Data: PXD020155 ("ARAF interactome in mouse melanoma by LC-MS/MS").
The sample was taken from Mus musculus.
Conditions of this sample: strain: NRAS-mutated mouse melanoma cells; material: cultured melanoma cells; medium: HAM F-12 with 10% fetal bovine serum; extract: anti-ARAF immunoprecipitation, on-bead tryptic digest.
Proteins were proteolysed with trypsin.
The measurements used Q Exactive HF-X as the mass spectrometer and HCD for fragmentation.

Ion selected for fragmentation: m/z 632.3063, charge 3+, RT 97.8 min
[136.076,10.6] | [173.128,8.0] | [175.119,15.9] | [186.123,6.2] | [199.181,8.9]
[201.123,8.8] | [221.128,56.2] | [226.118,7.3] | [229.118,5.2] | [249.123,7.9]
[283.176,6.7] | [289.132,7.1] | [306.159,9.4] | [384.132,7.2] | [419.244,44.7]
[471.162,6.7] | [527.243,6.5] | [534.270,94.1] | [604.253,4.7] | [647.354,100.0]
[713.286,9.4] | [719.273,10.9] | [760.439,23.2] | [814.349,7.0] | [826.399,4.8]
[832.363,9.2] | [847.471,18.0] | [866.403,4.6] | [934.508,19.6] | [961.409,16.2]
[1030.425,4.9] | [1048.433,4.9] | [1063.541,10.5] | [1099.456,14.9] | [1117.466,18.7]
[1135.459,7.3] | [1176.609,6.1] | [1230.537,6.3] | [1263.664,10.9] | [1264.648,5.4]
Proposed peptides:
1. TFDMHSLESSLIDIMR, 0.99
Modifications: none
Error: +0.3 ppm
Cleavages seen: 11 of 15
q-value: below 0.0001
Source protein: Cytoplasmic polyadenylation element-binding protein 4 (Cpeb4, Q7TN98)
Protein positions: 380-395
Species: Mus musculus
Neutral mass: 1893.897 Da
Order taken from the database: T1-F2, D3-H5, S6-L7
Marked peaks:
[136.076,10.6] [unknown] | [173.128,8.0] [int(SL-CO)] | [175.119,15.9] [y1] | [186.123,6.2] [unknown] | [199.181,8.9] [unknown]
[201.123,8.8] [int(SL)] | [221.128,56.2] [a2] | [226.118,7.3] [unknown] | [229.118,5.2] [int(ID)] | [249.123,7.9] [b2]
[283.176,6.7] [unknown] | [289.132,7.1] [y2-NH3] | [306.159,9.4] [y2] | [384.132,7.2] [int(DMH)] | [419.244,44.7] [y3]
[471.162,6.7] [int(DMHS)] | [527.243,6.5] [unknown] | [534.270,94.1] [y4] | [604.253,4.7] [unknown] | [647.354,100.0] [y5]
[713.286,9.4] [unknown] | [719.273,10.9] [unknown] | [760.439,23.2] [y6] | [814.349,7.0] [b7-H2O] | [826.399,4.8] [unknown]
[832.363,9.2] [b7] | [847.471,18.0] [y7] | [866.403,4.6] [unknown] | [934.508,19.6] [y8] | [961.409,16.2] [b8]
[1030.425,4.9] [b9-H2O] | [1048.433,4.9] [b9] | [1063.541,10.5] [y9] | [1099.456,14.9] [unknown] | [1117.466,18.7] [b10-H2O]
[1135.459,7.3] [unknown] | [1176.609,6.1] [unknown] | [1230.537,6.3] [b11-H2O] | [1263.664,10.9] [y11] | [1264.648,5.4] [unknown]